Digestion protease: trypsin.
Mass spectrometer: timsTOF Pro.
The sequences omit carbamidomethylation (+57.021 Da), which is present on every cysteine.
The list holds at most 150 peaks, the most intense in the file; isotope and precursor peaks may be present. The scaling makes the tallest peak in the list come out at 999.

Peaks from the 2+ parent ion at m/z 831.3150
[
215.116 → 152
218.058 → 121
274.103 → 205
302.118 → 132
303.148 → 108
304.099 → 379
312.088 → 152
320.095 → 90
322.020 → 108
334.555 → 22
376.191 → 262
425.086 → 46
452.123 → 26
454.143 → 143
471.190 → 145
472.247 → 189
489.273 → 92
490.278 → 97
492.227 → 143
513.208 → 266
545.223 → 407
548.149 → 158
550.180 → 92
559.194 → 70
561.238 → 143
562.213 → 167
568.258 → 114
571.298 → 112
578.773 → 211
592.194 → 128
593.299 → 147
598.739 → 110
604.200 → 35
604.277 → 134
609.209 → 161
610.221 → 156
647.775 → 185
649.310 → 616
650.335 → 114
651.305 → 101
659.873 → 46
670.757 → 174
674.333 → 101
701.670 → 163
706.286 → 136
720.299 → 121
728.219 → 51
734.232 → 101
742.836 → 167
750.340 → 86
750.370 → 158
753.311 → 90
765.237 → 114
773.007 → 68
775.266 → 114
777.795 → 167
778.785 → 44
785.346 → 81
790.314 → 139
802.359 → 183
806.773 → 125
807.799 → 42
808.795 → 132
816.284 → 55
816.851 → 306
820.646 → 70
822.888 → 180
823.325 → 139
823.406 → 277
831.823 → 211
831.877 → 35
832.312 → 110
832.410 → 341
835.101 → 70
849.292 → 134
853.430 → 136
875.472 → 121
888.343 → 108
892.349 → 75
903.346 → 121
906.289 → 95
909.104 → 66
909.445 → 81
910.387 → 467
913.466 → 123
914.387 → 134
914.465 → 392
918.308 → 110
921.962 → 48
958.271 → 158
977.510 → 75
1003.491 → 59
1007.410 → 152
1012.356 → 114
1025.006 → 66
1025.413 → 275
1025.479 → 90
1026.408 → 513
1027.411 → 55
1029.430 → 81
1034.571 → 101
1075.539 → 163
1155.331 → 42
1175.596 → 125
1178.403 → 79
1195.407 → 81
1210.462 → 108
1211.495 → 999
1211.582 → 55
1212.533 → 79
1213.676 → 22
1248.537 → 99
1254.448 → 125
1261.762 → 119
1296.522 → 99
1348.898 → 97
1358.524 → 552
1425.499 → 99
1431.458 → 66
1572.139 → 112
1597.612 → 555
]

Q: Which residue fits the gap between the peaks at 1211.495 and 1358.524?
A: Gap: 147.029 | Match: methionine (M) with oxidation | Residue mass: 147.035

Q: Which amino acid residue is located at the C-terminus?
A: Arginine, R.

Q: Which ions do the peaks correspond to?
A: 215.12 y2-NH3; 304.10 b3; 376.19 y4; 472.25 y5-NH3; 489.27 y5; 513.21 y9++; 649.31 y6; 670.76 y11-H2O++; 734.23 b6-H2O; 750.37 y7; 910.39 y8; 1007.41 y9-H2O; 1025.41 y9; 1155.33 b9-H2O; 1211.50 y10; 1358.52 y11

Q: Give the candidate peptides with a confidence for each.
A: DGMM(ox)WDCTCIGSGR
Confidence: 98%

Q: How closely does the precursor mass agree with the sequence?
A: The calculated m/z is 831.3124, so the error is +3.1 ppm.

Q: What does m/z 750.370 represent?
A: m/z 750.370, ion y7, the last 7 residues (TCIGSGR), charge 1+.